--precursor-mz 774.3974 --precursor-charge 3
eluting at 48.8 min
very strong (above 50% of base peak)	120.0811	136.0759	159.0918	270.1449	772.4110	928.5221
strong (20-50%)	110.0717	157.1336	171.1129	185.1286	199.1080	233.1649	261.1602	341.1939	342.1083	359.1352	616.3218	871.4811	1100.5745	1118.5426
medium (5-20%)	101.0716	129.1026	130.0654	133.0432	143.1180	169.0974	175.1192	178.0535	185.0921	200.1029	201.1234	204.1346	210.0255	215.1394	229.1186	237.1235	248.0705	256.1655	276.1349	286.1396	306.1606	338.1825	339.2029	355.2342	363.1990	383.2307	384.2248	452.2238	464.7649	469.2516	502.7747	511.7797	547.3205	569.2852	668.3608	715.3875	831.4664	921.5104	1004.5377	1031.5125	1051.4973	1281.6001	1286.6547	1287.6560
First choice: TPAIGIDLGTTYSC[+57.0215]VGVFQHGK (90%)
Modified residues: carbamidomethylation on C14; Molecular formula: C103H161N27O32S; Calculated monoisotopic mass: 2320.1522 Da; Precursor neutral mass: 2320.170 Da
Annotation: 101.0716 is immonium Q | 110.0717 is immonium H | 120.0811 is immonium F | 129.1026 is y1-H2O | 133.0432 is immonium C(cam) | 136.0759 is immonium Y | 157.1336 is int. AI-CO | 169.0974 is int. PA | 171.1129 is a2 | 185.1286 is int. AI | 199.1080 is b2 | 201.1234 is int. ID-CO | 204.1346 is y2 | 229.1186 is int. ID | 248.0705 is int. SC[+57.0215] | 256.1655 is int. VGV | 270.1449 is b3 | 276.1349 is int. FQ | 286.1396 is int. GID | 339.2029 is int. PAIG | 341.1939 is y3 | 355.2342 is a4 | 383.2307 is b4 | 452.2238 is y4-NH3 | 469.2516 is y4 | 616.3218 is y5 | 668.3608 is b7 | 715.3875 is y6 | 772.4110 is y7 | 871.4811 is y8 | 921.5104 is b10-H2O | 1031.5125 is y9 | 1118.5426 is y10 | 1281.6001 is y11
Likely also present: IFWGDPGQVALSTR [z=2] - 175.1192 is y1 | 261.1602 is b2 | 363.1990 is y3 | 547.3205 is y5 | 831.4664 is y8 | 928.5221 is y9 | 1100.5745 is y11 | 1286.6547 is y12

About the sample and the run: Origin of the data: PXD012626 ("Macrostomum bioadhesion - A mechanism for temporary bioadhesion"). Source organism: Macrostomum lignano. The sample: strain: DV1; material: tail tissue; extract: deglycosylated. The protease used was trypsin. Tandem mass spectra were obtained on Q Exactive by means of HCD fragmentation.